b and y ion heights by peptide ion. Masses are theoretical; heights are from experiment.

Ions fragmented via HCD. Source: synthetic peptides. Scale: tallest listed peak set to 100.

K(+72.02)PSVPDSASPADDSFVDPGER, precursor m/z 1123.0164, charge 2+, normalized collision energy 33
175.119 / 7 (y1)
298.176 / 19 (b2)
385.208 / 26 (b3)
458.236 / 100 (y4)
484.277 / 12 (b4)
906.432 / 4 (y8)
1021.458 / 3 (y9)
1304.575 / 5 (y12)
1761.756 / 4 (y17)

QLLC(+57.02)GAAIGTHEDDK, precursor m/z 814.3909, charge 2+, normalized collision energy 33
147.113 / 24 (y1)
242.150 / 100 (b2)
262.140 / 41 (y2)
355.234 / 68 (b3)
377.167 / 19 (y3)
506.209 / 25 (y4)
515.265 / 6 (b4)
557.262 / 11 (y11²⁺)
626.311 / 14 (b12²⁺)
637.278 / 4 (y12²⁺)
643.268 / 42 (y5)
643.323 / 4 (b6)
714.360 / 3 (b7)
744.316 / 17 (y6)
801.337 / 71 (y7)
914.421 / 35 (y8)
985.458 / 36 (y9)
1056.496 / 13 (y10)
1113.517 / 41 (y11)
1273.548 / 13 (y12)

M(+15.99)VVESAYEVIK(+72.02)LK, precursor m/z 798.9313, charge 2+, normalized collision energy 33
147.113 / 8 (y1)
247.111 / 90 (b2)
260.197 / 12 (y2)
346.180 / 100 (b3)
460.313 / 58 (y3)
475.222 / 11 (b4)
573.397 / 35 (y4)
633.291 / 3 (b6)
672.465 / 22 (y5)
796.355 / 2 (b7)
801.508 / 19 (y6)
925.397 / 3 (b8)
964.571 / 35 (y7)
1035.609 / 28 (y8)
1122.641 / 52 (y9)
1251.683 / 62 (y10)
1350.751 / 65 (y11)
1449.820 / 2 (y12)

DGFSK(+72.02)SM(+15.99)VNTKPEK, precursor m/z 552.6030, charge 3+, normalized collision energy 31
147.113 / 92 (y1)
173.056 / 23 (b2)
187.108 / 5 (y3²⁺)
276.155 / 11 (y2)
301.679 / 7 (y5²⁺)
304.140 / 10 (b5²⁺)
320.124 / 29 (b3)
358.701 / 10 (y6²⁺)
373.208 / 98 (y3)
407.156 / 4 (b4)
421.173 / 1 (b7²⁺)
481.752 / 12 (y8²⁺)
501.303 / 8 (y4)
525.268 / 91 (y9²⁺)
527.729 / 1 (b9²⁺)
602.351 / 18 (y5)
625.326 / 54 (y10²⁺)
642.300 / 2 (b11²⁺)
668.842 / 100 (y11²⁺)
690.827 / 3 (b12²⁺)
694.304 / 13 (b6)
716.394 / 13 (y6)
742.377 / 25 (y12²⁺)
755.348 / 1 (b13²⁺)
815.462 / 37 (y7)
962.498 / 7 (y8)
1049.530 / 13 (y9)

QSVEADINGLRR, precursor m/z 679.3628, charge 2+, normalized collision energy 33
175.119 / 92 (y1)
216.098 / 26 (b2)
315.166 / 16 (b3)
331.220 / 4 (y2)
364.730 / 100 (y6²⁺)
422.243 / 6 (y7²⁺)
444.209 / 5 (b4)
444.304 / 2 (y3)
457.762 / 47 (y8²⁺)
501.326 / 8 (y4)
515.246 / 5 (b5)
522.283 / 11 (y9²⁺)
571.817 / 14 (y10²⁺)
592.307 / 3 (b11²⁺)
615.333 / 40 (y11²⁺)
630.273 / 14 (b6)
728.453 / 55 (y6)
843.480 / 12 (y7)
914.517 / 15 (y8)
1043.559 / 15 (y9)
1142.628 / 6 (y10)
1183.607 / 20 (b11)
1229.660 / 4 (y11)

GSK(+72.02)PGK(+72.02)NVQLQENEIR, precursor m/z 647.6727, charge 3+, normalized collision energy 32
145.061 / 2 (b2)
175.119 / 100 (y1)
288.203 / 55 (y2)
345.177 / 42 (b3)
350.187 / 5 (b6²⁺)
394.698 / 1 (y6²⁺)
407.209 / 6 (b7²⁺)
417.246 / 47 (y3)
456.743 / 19 (b8²⁺)
531.289 / 43 (y4)
564.804 / 3 (y9²⁺)
641.344 / 31 (b11²⁺)
660.331 / 66 (y5)
699.367 / 19 (b6)
705.865 / 2 (b12²⁺)
788.390 / 82 (y6)
798.921 / 12 (y13²⁺)
813.410 / 10 (b7)
901.474 / 45 (y7)
912.479 / 29 (b8)
1029.532 / 34 (y8)
1040.537 / 13 (b9)
1128.601 / 6 (y9)
1153.621 / 3 (b10)
1242.644 / 8 (y10)